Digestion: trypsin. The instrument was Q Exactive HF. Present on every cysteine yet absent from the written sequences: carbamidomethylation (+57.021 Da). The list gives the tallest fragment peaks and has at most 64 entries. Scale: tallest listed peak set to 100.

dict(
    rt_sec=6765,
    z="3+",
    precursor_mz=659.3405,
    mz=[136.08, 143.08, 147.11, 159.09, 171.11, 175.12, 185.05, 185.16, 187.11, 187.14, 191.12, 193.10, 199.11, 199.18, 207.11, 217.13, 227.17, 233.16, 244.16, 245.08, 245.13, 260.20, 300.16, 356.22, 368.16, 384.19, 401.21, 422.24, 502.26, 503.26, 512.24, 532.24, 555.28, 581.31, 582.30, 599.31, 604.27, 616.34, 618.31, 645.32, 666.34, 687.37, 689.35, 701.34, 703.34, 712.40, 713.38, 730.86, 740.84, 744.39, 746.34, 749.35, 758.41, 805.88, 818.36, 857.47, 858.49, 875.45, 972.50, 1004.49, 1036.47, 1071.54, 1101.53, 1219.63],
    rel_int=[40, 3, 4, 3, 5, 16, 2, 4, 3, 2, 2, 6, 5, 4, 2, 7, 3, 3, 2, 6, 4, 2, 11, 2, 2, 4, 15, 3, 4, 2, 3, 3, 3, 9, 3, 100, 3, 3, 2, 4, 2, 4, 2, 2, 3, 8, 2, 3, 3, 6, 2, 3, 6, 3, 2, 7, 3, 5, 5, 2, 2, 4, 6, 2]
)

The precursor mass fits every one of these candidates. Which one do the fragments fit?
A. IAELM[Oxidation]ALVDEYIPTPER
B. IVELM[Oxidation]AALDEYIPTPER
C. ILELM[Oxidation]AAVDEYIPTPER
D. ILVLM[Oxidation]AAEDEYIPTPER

Selected: C, ILELM[Oxidation]AAVDEYIPTPER. b and y ions matched in the spectrum: 14 for A, 12 for B, 17 for C and 12 for D.

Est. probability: 0.99
Assigned peaks:
| m/z | ion |
|---|---|
| 136.08 | immonium Y |
| 143.08 | internal AA |
| 171.11 | internal AV |
| 175.12 | y1 |
| 199.11 | internal PT |
| 199.18 | a2 |
| 227.17 | b2 |
| 245.08 | internal DE |
| 300.16 | y5 2+ |
| 356.22 | b3 |
| 384.19 | y3-NH3 |
| 401.21 | y3 |
| 502.26 | y4 |
| 581.31 | y5-H2O |
| 599.31 | y5 |
| 616.34 | b5 |
| 645.32 | y11 2+ |
| 687.37 | b6 |
| 712.40 | y6 |
| 758.41 | b7 |
| 857.47 | b8 |
| 875.45 | y7 |
| 972.50 | b9 |
| 1004.49 | y8 |
| 1101.53 | b10 |